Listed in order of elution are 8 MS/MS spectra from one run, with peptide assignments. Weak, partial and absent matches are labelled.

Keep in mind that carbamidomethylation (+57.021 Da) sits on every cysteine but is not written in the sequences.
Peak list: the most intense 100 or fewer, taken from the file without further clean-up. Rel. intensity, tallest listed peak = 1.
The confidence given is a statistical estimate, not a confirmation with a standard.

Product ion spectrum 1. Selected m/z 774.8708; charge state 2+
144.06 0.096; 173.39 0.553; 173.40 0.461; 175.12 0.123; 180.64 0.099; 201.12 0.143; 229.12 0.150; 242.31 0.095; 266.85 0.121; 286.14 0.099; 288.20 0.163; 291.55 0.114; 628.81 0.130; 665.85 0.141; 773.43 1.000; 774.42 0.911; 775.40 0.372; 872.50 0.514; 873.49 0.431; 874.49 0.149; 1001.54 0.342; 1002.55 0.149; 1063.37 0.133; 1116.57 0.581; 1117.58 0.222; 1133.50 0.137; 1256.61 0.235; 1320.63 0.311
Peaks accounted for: y1 175.12, y2 288.20, y8 872.50, y9 1001.54, y10 1116.57, y12 1320.63, b2 229.12, b3 286.14, a2 201.12, y9 M+1 1002.55, y10 M+1 1117.58
Top candidate: VEGM(+15.99)DQ(+0.98)VGSNQVIR
Probability: 45%
Could also be: VEGM(+15.99)DQVGSN(+0.98)QVIR [25%]; VEGM(+15.99)DQVGSNQ(+0.98)VIR [25%]
The peaks do not settle the modification site.

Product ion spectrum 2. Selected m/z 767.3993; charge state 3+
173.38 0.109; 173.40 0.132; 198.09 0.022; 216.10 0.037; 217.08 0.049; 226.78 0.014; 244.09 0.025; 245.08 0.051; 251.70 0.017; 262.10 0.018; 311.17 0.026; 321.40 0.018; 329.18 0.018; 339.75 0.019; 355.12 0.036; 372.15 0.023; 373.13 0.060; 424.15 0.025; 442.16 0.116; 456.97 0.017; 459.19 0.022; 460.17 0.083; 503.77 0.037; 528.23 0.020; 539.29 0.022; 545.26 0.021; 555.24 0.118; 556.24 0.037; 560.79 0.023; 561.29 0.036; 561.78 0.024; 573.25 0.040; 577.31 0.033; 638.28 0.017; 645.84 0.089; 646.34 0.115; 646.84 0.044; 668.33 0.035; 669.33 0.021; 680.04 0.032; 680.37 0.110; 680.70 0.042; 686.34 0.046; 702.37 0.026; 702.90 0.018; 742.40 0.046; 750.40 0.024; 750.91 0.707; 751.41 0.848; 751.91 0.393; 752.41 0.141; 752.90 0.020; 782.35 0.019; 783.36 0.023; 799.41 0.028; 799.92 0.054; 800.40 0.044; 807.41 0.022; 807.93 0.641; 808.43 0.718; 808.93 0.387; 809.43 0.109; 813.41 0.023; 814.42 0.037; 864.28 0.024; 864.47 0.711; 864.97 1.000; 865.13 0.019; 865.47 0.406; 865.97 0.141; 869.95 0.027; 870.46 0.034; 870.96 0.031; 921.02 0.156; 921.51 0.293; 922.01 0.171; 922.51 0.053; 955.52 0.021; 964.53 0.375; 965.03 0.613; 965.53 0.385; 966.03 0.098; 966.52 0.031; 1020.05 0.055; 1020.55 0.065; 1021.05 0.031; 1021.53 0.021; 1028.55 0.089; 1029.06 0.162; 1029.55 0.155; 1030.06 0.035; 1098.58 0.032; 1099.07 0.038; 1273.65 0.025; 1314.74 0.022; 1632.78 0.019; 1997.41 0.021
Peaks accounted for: y5 577.31, y8²⁺ 503.77, y9²⁺ 560.79, y11²⁺ 645.84, y12²⁺ 702.37, y13²⁺ 750.91, y14²⁺ 807.93, y15²⁺ 864.47, y16²⁺ 921.02, y17²⁺ 964.53, y18²⁺ 1028.55, b2 245.08, b3 373.13, b4 460.17, b5 573.25, b6 686.34, y11-NH3 1273.65, y13-NH3²⁺ 742.40, y14-NH3²⁺ 799.41, y17-H2O²⁺ 955.52, y18-NH3²⁺ 1020.05, b3-H2O 355.12, b4-H2O 442.16, b5-H2O 555.24, b6-H2O 668.33, b7-H2O 782.35, b7-NH3 783.36, a2 217.08, a5 545.26, internal QS-H2O 198.09, internal QS 216.10, internal QSL-H2O 311.17, internal QSL 329.18, y11²⁺ M+1 646.34, b6-H2O M+1 669.33, y13²⁺ M+1 751.41, y13²⁺ M+2 751.91, y13²⁺ M+3 752.41, y14²⁺ M+1 808.43, y14²⁺ M+2 808.93, y14²⁺ M+3 809.43, y15²⁺ M+1 864.97, y15²⁺ M+2 865.47, y15²⁺ M+3 865.97, y16²⁺ M+1 921.51, y16²⁺ M+2 922.01, y16²⁺ M+3 922.51, y17²⁺ M+1 965.03, y17²⁺ M+2 965.53, y17²⁺ M+3 966.03, y18-NH3²⁺ M+1 1020.55, y18-NH3²⁺ M+2 1021.05, y18²⁺ M+1 1029.06, y18²⁺ M+2 1029.55
Top candidate: N(+0.98)EQSLLNPIGINCIRPFGTR
Probability: 70%
Could also be: NEQ(+0.98)SLLNPIGINCIRPFGTR [30%]
The peaks do not settle the modification site.

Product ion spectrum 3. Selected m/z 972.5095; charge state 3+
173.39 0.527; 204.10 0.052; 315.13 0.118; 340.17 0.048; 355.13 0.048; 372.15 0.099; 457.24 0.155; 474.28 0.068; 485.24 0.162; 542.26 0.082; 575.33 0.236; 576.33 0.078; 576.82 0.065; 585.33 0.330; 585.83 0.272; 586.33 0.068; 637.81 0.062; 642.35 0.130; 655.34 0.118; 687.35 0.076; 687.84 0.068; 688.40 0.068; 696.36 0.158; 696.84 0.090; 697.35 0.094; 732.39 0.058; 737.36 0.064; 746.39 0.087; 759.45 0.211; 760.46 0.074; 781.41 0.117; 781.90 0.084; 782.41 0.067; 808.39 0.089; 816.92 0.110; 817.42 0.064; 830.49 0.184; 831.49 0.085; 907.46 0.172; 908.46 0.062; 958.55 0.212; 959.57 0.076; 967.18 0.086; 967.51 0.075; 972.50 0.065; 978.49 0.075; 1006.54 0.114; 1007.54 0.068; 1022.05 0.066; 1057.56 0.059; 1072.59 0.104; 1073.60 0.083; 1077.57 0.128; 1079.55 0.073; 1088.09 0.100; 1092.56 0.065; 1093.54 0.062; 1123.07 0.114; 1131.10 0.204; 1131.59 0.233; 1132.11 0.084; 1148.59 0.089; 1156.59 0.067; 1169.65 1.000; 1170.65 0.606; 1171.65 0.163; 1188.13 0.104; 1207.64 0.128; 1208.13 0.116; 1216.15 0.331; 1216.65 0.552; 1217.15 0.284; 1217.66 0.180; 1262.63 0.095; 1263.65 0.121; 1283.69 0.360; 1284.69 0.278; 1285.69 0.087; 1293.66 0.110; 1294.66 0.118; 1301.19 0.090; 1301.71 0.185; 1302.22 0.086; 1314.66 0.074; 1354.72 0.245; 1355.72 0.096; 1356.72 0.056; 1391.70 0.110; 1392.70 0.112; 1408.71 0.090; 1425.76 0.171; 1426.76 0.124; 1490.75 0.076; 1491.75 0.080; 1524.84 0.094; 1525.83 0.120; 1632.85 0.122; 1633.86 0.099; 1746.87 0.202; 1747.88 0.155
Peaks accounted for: y3 474.28, y4 575.33, y5 688.40, y6 759.45, y7 830.49, y8 958.55, y9 1072.59, y10 1169.65, y10²⁺ 585.33, y11 1283.69, y11²⁺ 642.35, y12 1354.72, y13 1425.76, y14 1524.84, y22²⁺ 1131.10, y24²⁺ 1216.15, y26²⁺ 1301.19, b3 315.13, b4 372.15, b5 485.24, b6 542.26, b7 655.34, b15 1391.70, b15²⁺ 696.36, b16 1490.75, b17²⁺ 781.41, b18 1632.85, b18²⁺ 816.92, b19 1746.87, y10-NH3²⁺ 576.82, y13-NH3 1408.71, y24-NH3²⁺ 1207.64, b4-NH3 355.13, b14-H2O²⁺ 637.81, b15-H2O²⁺ 687.35, b16-NH3²⁺ 737.36, b18-NH3²⁺ 808.39, a5 457.24, y4 M+1 576.33, y10²⁺ M+1 585.83, y10²⁺ M+2 586.33, y6 M+1 760.46, b17²⁺ M+1 781.90, b17²⁺ M+2 782.41, b18²⁺ M+1 817.42, y7 M+1 831.49, y9 M+1 1073.60, y22²⁺ M+1 1131.59, y22²⁺ M+2 1132.11, y10 M+1 1170.65, y10 M+2 1171.65, y24²⁺ M+1 1216.65, y24²⁺ M+2 1217.15, y24²⁺ M+3 1217.66, y11 M+1 1284.69, y11 M+2 1285.69, b15 M+1 1392.70, y13 M+1 1426.76, b16 M+1 1491.75, b18 M+1 1633.86, b19 M+1 1747.88
Top candidate: N(+0.98)AQGIGISN(+0.98)GGHALVVAANPNQAAITLWR
Probability: 65%
Could also be: NAQ(+0.98)GIGISN(+0.98)GGHALVVAANPNQAAITLWR [30%]
The peaks do not settle the modification site.

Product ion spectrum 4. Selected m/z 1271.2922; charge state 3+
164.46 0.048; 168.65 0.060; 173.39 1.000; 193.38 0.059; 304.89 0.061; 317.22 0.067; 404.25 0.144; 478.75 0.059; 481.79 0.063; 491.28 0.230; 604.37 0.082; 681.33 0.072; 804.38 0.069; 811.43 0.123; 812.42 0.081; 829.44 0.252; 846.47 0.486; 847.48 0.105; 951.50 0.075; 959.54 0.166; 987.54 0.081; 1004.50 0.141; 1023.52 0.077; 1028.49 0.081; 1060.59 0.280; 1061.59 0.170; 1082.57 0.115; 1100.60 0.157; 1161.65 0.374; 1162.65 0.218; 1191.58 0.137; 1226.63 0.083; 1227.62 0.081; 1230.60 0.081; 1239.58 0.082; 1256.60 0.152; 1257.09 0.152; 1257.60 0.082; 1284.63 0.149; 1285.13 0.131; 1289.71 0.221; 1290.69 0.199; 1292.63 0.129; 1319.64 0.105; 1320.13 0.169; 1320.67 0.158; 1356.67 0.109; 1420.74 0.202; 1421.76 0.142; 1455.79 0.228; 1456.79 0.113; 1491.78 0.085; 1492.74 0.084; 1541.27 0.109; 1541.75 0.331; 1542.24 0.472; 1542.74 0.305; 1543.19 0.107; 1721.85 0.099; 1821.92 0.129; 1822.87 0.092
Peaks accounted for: y3 317.22, y4 404.25, y5 491.28, y6 604.37, y8 846.47, y9 959.54, y10 1060.59, y11 1161.65, y12 1289.71, y13 1420.74, y14 1491.78, y16 1721.85, y17 1822.87, y19²⁺ 1004.50, y23²⁺ 1256.60, y25²⁺ 1356.67, b8 829.44, b11 1100.60, b8-H2O 811.43, b8-NH3 812.42, b11-H2O 1082.57, y8 M+1 847.48, y10 M+1 1061.59, y11 M+1 1162.65, y23²⁺ M+1 1257.09, y23²⁺ M+2 1257.60
Top candidate: SLSVNTNISAIEAYNNLNATN(+0.98)N(+0.98)AMQTTINQLSSGLK
Probability: 25%
Could also be: SLSVNTNISAIEAYNN(+0.98)LNATN(+0.98)NAMQTTINQLSSGLK [10%]; SLSVNTNISAIEAYN(+0.98)NLNATN(+0.98)NAMQTTINQLSSGLK [10%]; SLSVNTNISAIEAYNNLN(+0.98)ATN(+0.98)NAMQTTINQLSSGLK [5%]
The peaks do not settle the modification site.

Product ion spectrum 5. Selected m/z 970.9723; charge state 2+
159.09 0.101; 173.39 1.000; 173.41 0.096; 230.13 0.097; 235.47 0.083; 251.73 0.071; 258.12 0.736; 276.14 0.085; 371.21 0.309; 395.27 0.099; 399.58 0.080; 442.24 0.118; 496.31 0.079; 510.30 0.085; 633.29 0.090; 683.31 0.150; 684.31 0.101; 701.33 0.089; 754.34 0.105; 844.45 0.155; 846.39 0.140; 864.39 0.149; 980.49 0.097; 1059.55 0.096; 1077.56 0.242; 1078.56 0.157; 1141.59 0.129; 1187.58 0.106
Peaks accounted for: y8 754.34, y10 980.49, y11 1077.56, b2 258.12, b3 371.21, b4 442.24, b7 701.33, b8 864.39, y11-H2O 1059.55, b7-H2O 683.31, b8-H2O 846.39, a2 230.13, internal FGA 276.14, internal PLLA 395.27, internal PLLAT 496.31, imm W 159.09, y11 M+1 1078.56
Top candidate: AWIADGSYPLLATSNFGAS
Probability: 90%
Precursor mass error: -0.8 ppm | Cleavages seen: 7 of 18 | Termini: one end was not made by the enzyme | Residues the ladder does not order: A1-W2, D5-S7, A12-S19

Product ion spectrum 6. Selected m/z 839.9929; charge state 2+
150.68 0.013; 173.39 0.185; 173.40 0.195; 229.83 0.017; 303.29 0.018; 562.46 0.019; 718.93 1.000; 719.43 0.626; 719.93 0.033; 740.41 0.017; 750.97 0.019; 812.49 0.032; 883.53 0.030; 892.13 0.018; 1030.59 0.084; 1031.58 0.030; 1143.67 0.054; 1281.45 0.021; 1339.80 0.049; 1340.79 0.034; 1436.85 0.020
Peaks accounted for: y8 812.49, y9 883.53, y10 1030.59, y11 1143.67, y13 1339.80, y14 1436.85, y14²⁺ 718.93, y14²⁺ M+1 719.43
Top candidate: EIPPVLFAPVVEAVAK
Probability: 90%
Precursor mass error: +0.4 ppm | Cleavages seen: 6 of 15 | Termini: one end was not made by the enzyme | Residues the ladder does not order: E1-I2, P4-V5, P9-K16

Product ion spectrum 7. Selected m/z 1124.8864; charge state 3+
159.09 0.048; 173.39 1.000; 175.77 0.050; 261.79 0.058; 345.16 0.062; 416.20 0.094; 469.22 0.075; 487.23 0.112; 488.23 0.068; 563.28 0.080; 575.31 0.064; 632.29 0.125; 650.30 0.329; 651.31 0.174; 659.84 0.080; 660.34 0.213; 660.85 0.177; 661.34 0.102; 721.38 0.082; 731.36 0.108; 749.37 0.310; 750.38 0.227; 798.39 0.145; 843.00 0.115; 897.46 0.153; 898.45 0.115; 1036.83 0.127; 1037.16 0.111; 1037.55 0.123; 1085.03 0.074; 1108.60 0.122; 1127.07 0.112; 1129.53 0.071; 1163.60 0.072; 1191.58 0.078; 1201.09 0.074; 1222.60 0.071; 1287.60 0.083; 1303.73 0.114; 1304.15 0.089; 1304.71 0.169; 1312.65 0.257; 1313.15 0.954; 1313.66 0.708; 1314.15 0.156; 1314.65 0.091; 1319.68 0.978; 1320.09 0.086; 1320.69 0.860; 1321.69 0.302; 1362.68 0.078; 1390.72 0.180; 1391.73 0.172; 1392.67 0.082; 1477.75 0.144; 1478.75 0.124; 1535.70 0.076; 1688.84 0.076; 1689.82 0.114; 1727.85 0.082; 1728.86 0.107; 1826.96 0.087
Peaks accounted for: y9 1037.55, y10 1108.60, y12 1319.68, y12²⁺ 660.34, y13 1390.72, y14 1477.75, y16 1727.85, y17 1826.96, y25²⁺ 1312.65, b3 345.16, b4 416.20, b5 487.23, b6 650.30, b7 749.37, y22-NH3²⁺ 1191.58, y25-NH3²⁺ 1304.15, b5-H2O 469.22, b6-H2O 632.29, b7-H2O 731.36, imm W 159.09, y12²⁺ M+1 660.85, y12²⁺ M+2 661.34, y12 M+1 1320.69, y12 M+2 1321.69, y14 M+1 1478.75, y16 M+1 1728.86
Top candidate: SAWAAYVPGAFPDNVVSYSAPNASTVVFQ(+0.98)LN(+0.98)K
Probability: 80%

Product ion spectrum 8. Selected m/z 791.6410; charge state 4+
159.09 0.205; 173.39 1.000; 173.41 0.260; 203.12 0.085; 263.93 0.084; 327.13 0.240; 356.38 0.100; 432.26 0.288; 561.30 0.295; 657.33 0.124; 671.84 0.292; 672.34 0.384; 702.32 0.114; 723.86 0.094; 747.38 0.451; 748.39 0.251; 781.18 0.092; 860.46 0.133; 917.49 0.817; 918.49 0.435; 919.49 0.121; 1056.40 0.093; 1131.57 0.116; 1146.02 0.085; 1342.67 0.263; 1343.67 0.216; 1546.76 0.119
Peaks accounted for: y4 432.26, y5 561.30, y6 747.38, y7 860.46, y8 917.49, y10 1131.57, y12 1342.67, y12²⁺ 671.84, b6-H2O 657.33, a2 203.12, internal PND 327.13, imm W 159.09, y12²⁺ M+1 672.34, y6 M+1 748.39, y8 M+1 918.49, y8 M+2 919.49, y12 M+1 1343.67
Top candidate: MVETTILDGTQWAVFEPNDVGLWEGVTR
Probability: 90%
Precursor mass error: +0.5 ppm | Cleavages seen: 7 of 27 | Termini: one end was not made by the enzyme | Residues the ladder does not order: M1-E16, P17-N18, D19-V20, G25-R28

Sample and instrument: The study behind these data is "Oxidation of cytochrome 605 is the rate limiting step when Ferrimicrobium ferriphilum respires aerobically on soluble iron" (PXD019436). The analysed material came from Ferrimicrobium acidiphilum DSM 19497. Experimental condition: run type: fraction series; strain: DSM 19497; material: cells; fraction: basic reverse phase fraction 02. Digestion of the proteins employed trypsin. Which instrument and fragmentation? Orbitrap Fusion and HCD.